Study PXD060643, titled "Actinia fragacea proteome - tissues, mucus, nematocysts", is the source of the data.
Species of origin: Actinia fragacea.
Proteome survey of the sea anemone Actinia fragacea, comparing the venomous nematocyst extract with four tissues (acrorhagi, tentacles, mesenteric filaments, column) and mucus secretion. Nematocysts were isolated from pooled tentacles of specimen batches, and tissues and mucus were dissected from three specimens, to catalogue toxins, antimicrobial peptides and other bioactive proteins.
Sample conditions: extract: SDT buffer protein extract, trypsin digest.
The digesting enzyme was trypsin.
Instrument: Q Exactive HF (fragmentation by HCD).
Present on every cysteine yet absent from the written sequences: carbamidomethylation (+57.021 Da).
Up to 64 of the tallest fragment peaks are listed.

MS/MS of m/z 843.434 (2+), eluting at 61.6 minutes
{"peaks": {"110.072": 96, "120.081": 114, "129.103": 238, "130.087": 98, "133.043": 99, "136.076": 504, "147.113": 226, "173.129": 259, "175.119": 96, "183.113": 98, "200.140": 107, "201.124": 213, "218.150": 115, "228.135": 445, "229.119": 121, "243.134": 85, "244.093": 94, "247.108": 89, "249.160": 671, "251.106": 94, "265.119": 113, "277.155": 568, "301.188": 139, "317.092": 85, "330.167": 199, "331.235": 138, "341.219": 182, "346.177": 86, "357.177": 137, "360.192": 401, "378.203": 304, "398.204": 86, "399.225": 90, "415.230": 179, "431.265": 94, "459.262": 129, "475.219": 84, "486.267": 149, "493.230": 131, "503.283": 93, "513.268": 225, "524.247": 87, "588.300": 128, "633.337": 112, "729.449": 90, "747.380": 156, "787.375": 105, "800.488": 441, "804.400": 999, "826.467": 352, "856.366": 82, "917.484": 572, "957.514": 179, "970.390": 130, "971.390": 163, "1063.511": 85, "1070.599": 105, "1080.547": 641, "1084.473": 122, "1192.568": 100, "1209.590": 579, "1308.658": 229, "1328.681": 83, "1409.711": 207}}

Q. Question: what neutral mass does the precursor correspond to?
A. 1684.853 Da, found by subtracting 1.00728 from the m/z and multiplying the difference by 2.

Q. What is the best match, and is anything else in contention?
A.
  LYTVEYLGNFANGPK (99%)

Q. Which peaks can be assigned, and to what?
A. {"immonium F": 120.081, "y(1)-H2O+": 129.103, "y(1)-NH3+": 130.087, "immonium Y": 136.076, "y(1)+": 147.113, "internal TV-CO": 173.129, "internal TV-H2O": 183.113, "internal TV": 201.124, "internal VE": 229.119, "internal YT-H2O": 247.108, "a(2)+": 249.160, "internal YT": 265.119, "b(2)+": 277.155, "y(3)+": 301.188, "internal TVE": 330.167, "b(3)-H2O+": 360.192, "b(3)+": 378.203, "y(4)-NH3+": 398.204, "y(4)+": 415.230, "b(4)-H2O+": 459.262, "y(5)+": 486.267, "internal YTVE": 493.230, "b(5)-H2O+": 588.300, "y(6)+": 633.337, "y(7)+": 747.380, "y(8)-NH3+": 787.375, "y(8)+": 804.400, "y(9)+": 917.484, "y(10)-NH3+": 1063.511, "y(10)+": 1080.547, "y(11)-NH3+": 1192.568, "y(11)+": 1209.590, "y(12)+": 1308.658, "y(13)+": 1409.711}